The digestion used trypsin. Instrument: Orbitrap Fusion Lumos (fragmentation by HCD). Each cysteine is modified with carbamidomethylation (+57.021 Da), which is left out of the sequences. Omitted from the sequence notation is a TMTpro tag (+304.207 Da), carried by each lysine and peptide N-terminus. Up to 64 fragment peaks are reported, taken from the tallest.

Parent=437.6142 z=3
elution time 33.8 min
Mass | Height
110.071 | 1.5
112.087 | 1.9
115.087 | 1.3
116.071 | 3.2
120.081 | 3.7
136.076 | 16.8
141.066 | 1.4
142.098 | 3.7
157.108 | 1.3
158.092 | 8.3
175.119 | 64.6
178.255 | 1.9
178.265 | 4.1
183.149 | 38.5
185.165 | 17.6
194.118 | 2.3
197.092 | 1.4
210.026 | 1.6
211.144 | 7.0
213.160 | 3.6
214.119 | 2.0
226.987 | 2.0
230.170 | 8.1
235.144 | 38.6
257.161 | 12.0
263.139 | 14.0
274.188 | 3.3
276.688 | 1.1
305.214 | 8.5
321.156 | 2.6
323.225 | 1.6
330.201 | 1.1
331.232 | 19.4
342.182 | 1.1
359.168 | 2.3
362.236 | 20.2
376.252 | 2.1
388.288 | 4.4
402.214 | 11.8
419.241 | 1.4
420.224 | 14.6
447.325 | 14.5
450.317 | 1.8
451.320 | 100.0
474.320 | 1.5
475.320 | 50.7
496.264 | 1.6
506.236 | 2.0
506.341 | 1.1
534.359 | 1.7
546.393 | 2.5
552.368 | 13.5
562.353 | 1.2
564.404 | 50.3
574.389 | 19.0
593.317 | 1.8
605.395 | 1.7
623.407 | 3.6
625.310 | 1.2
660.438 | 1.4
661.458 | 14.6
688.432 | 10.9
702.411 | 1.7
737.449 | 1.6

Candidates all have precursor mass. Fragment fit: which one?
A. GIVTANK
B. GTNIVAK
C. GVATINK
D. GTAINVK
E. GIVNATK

Candidate E: GIVNATK. b and y ions with a match: 5 for A, 2 for B, 2 for C, 2 for D and 9 for E.

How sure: 99%
Identified fragments: 451.32 [y1 +K], 552.37 [y2 +T], 276.69 [y2 2+], 623.41 [y3 +A], 737.45 [y4 +N], 362.24 [b1 +G], 475.32 [b2 +I], 574.39 [b3 +V], 688.43 [b4 +N], 534.36 [y2-H2O], 605.40 [y3-H2O], 447.33 [a2], 546.39 [a3], 660.44 [a4], 305.21 [intact tag]